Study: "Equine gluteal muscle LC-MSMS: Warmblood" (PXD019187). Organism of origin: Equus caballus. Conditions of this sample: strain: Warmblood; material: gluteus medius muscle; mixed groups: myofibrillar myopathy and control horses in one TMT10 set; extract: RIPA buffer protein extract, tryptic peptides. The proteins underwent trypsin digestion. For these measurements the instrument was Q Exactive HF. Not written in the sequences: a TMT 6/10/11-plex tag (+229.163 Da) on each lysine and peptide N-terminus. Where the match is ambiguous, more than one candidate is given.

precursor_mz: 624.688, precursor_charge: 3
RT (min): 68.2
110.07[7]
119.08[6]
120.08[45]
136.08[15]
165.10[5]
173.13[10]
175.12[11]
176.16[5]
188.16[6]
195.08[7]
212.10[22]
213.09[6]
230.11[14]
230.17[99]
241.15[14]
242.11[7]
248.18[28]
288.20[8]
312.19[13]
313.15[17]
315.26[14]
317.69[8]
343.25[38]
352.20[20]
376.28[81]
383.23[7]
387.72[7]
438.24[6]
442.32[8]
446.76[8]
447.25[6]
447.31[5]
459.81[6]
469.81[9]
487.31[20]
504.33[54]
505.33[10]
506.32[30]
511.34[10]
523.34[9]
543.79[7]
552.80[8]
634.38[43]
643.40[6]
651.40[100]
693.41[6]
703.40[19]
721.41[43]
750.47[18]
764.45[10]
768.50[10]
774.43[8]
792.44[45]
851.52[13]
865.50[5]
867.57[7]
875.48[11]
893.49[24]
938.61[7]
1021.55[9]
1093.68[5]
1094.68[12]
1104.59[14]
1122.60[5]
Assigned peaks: 651.40 (y3); 230.17 (cleaved tag); 376.28 (y1); 504.33 (y2); 120.08 (imm F); 792.44 (b5); 634.38 (b3); 721.41 (b4); 343.25 (b1); 506.32 (b2); 893.49 (b6); 212.10 (int TQ-18); 487.31 (y2-17); 703.40 (b4-18); 750.47 (y4); 136.08 (imm Y); 1104.59 (b8-18); 230.11 (int TQ); 315.26 (a1); 851.52 (y5); 875.48 (b6-18); 764.45 (a5); 505.33 (y2 isotope); 1021.55 (b7); 317.69 (y3-17^2); 774.43 (b5-18); 693.41 (a4); 865.50 (a6); 1122.60 (b8)
Leading candidate: LYQSATQTVFQK (99%)
PTMs: only the fixed ones | Elemental formula: C80[13C]8H140N18[15N]2O24 | Calculated monoisotopic mass: 1871.0558 Da | Explained intensity: 72% | Bonds covered: 11 of 11 | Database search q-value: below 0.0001 | Source protein: Geranylgeranyl transferase type-2 subunit alpha (RABGGTA, F6WEB8) | Residues: 27-38 | Organism: Equus caballus | Order not fixed by the main ion series: none